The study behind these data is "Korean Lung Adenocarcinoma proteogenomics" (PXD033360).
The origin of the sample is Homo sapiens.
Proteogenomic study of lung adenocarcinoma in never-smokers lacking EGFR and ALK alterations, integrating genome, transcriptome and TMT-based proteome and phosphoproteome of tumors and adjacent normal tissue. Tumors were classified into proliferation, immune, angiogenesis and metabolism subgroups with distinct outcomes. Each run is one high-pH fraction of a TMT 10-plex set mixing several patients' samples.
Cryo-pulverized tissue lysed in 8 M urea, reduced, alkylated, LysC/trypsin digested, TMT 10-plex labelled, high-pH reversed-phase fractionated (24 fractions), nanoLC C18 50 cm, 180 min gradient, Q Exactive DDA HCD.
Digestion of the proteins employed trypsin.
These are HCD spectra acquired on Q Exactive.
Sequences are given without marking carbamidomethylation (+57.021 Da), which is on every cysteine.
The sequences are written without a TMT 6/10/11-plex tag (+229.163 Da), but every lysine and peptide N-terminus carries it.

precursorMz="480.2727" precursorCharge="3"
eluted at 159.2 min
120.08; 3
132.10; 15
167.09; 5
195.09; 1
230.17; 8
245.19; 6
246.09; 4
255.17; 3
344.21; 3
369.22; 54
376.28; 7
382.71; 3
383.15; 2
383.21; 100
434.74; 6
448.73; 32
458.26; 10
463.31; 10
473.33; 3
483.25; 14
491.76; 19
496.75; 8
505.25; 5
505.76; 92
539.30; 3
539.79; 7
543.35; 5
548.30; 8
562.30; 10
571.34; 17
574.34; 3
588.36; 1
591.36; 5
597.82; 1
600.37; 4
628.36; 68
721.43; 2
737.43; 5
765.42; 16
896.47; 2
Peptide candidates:
* NGGLGHMNIALL: very high
Molecular formula: C60[13C]4H108N17[15N]O17S
Calculated mass: 1437.7965 Da
Protein match: Thioredoxin-dependent peroxide reductase, mitochondrial (PRDX3, P30048)
Residues: 150-161
Measured neutral mass: 1437.796 Da
Order not fixed by the main ion series: none
Assigned peaks: {"132.10": "y1", "245.19": "y2", "543.35": "y5", "434.74": "y8^2", "548.30": "y11^2", "344.21": "b1", "458.26": "b3", "571.34": "b4", "628.36": "b5", "765.42": "b6", "383.21": "b6^2", "896.47": "b7", "448.73": "b7^2", "505.76": "b8^2", "562.30": "b9^2", "597.82": "b10^2", "539.79": "y11-NH3^2", "496.75": "b8-H2O^2", "600.37": "a5", "737.43": "a6", "167.09": "int(GH-CO)", "195.09": "int(GH)", "246.09": "int(MN)", "383.15": "int(HMN)", "230.17": "tag ion"}